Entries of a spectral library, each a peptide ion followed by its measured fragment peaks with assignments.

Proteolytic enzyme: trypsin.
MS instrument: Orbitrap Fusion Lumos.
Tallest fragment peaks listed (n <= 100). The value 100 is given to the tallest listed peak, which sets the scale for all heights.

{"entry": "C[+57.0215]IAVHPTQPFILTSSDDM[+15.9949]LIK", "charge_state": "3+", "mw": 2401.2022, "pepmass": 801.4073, "Mz": [101.070,110.071,120.080,129.101,130.085,133.042,136.075,147.113,161.038,169.096,169.133,183.075,183.112,187.144,197.128,199.180,201.087,215.138,217.133,227.175,233.164,235.119,245.127,246.126,260.196,274.121,283.139,308.170,309.156,310.211,327.168,330.216,345.158,358.210,373.281,376.154,378.097,390.200,405.125,440.233,444.224,453.219,456.317,464.224,465.129,480.742,488.161,493.745,502.753,503.248,520.316,552.155,553.292,571.346,581.285,589.206,601.247,627.297,632.825,634.333,635.194,665.249,686.372,702.296,738.301,748.283,750.360,761.369,766.286,773.410,774.398,779.385,796.408,837.397,850.456,860.438,863.414,863.427,878.454,879.436,889.424,889.433,907.443,924.429,926.450,961.478,963.506,991.534,1025.481,1074.567,1076.550,1120.551,1123.567,1138.568,1139.557,1151.561,1187.650,1236.640,1251.649,1264.654], "int": [2,5,3,3,4,2,6,9,2,2,2,2,2,3,2,4,2,3,18,2,2,2,12,22,4,10,3,4,2,2,2,2,8,6,3,2,2,2,2,3,5,2,4,2,3,4,2,2,11,7,4,2,9,4,23,2,3,2,2,13,2,4,2,2,2,2,6,3,2,6,2,7,2,11,3,16,5,6,3,3,10,18,100,23,3,23,2,2,35,18,2,2,27,11,8,54,7,5,6,15], "ion": ["Imm-Q","Imm-H","Imm-F","y1-H2O","y1-NH3","a1","","y1","","","","","","y3^2","int LT-H2O","int IL-CO","","int LT","int PF-CO","int IL","","int HP","int PF","a2","y2","b2","","int AVH","int PTQ-H2O","","int PTQ","","b3","int PFI","y3","int DM[+15.9949]L","int DDM[+15.9949]","b7^2","int SSDD","","b4","","y4-CH4SO","int HPTQ","int SDDM[+15.9949]","","","b9-H2O^2","b9^2","","y4","","a5","y5-CH4SO","b5","","","","b11^2","","","","y6-CH4SO","","","","y6","b7-H2O","","","b14-H2O^2","b7","","y7","","y8-CH4SO","","","","","","b8-H2O","b8","y8","","y9-CH4SO","","","y9","y10-CH4SO","","y10-H2O","a10","y10","","b10","y11-CH4SO","","y11","b11"]}
Match probability: 99%